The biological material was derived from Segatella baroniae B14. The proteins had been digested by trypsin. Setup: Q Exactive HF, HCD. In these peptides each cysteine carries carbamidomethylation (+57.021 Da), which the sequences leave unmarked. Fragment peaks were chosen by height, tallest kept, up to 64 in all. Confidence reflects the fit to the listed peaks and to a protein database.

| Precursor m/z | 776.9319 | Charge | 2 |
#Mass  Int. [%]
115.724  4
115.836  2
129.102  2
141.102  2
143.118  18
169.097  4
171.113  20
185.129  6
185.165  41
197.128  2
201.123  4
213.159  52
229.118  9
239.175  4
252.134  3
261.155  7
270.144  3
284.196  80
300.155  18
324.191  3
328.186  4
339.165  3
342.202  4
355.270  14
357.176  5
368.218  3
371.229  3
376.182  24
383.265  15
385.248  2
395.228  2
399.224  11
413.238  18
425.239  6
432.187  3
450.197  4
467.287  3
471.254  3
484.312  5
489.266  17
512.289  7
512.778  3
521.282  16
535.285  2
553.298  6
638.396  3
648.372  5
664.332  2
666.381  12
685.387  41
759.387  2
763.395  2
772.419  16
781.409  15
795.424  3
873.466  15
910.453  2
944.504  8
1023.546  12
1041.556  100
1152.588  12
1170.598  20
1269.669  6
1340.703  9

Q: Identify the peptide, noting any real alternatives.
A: VIAVEPATSPVLN(+0.98)GGK
Conf.: 99%

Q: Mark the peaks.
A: 261.155 -> y(3), 376.182 -> y(4), 489.266 -> y(5), 685.387 -> y(7), 772.419 -> y(8), 873.466 -> y(9), 944.504 -> y(10), 1041.556 -> y(11), 521.282 -> y(11)++, 1170.598 -> y(12), 1269.669 -> y(13), 1340.703 -> y(14), 213.159 -> b(2), 284.196 -> b(3), 383.265 -> b(4), 129.102 -> y(1)-H2O, 1023.546 -> y(11)-H2O, 1152.588 -> y(12)-H2O, 185.165 -> a(2), 355.270 -> a(4), 141.102 -> internal PA-CO, 143.118 -> internal AV-CO, 169.097 -> internal PA, 171.113 -> internal AV, 185.129 -> internal IA, 197.128 -> internal PV, 201.123 -> internal VE-CO, 229.118 -> internal VE, 252.134 -> internal PAT-H2O, 270.144 -> internal PAT, 300.155 -> internal AVE, 328.186 -> internal VLN(+0.98), 357.176 -> internal PATS, 413.238 -> internal IAVE, 425.239 -> internal PVLN(+0.98), 553.298 -> internal PATSPV

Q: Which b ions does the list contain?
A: b2, b3 and b4.

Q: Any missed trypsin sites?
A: Count: 0.

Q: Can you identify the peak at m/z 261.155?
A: The peak at m/z 261.155 comes from y(3), that is, the last 3 residues (GGK), charge 1+.